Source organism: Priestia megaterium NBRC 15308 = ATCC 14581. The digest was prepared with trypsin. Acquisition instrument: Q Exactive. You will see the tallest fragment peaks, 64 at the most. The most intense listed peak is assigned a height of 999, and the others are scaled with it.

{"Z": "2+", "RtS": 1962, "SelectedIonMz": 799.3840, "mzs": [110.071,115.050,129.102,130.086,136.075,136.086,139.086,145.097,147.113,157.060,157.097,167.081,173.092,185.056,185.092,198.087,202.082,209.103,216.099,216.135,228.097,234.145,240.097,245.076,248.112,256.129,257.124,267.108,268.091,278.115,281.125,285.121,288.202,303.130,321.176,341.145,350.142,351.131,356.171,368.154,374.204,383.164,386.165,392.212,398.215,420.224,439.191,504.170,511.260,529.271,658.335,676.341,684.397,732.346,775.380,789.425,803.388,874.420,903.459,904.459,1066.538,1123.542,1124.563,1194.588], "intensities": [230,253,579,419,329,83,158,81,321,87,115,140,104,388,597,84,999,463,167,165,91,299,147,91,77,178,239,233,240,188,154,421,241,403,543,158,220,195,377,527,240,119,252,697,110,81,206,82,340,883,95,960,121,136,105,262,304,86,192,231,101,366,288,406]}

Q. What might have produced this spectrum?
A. SNTTAGYNIFHASSK
Reliability: secure
Not ruled out: -

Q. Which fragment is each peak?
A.
m/z 147.113: y1
m/z 234.145: y2
m/z 321.176: y3
m/z 392.212: y4
m/z 529.271: y5
m/z 676.341: y6
m/z 789.425: y7
m/z 903.459: y8
m/z 1066.538: y9
m/z 1123.542: y10
m/z 1194.588: y11
m/z 202.082: b2
m/z 303.130: b3
m/z 129.102: y1-H2O
m/z 130.086: y1-NH3
m/z 216.135: y2-H2O
m/z 374.204: y4-H2O
m/z 511.260: y5-H2O
m/z 658.335: y6-H2O
m/z 185.056: b2-NH3
m/z 285.121: b3-H2O
m/z 386.165: b4-H2O
m/z 145.097: int. TA-CO
m/z 173.092: int. TA
m/z 198.087: int. NT-H2O
m/z 209.103: int. HA
m/z 216.099: int. NT
m/z 278.115: int. YN
m/z 356.171: int. FHA
m/z 383.164: int. HASS
m/z 398.215: int. IFH
m/z 110.071: H immonium
m/z 136.075: Y immonium

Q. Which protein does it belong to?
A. Putative tRNA binding domain protein (BG04_1817, A0A0B6ATY1), residues 42 to 56.

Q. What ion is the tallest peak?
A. The signal at m/z 202.082 is annotated b2: the first 2 residues (SN), charge 1+.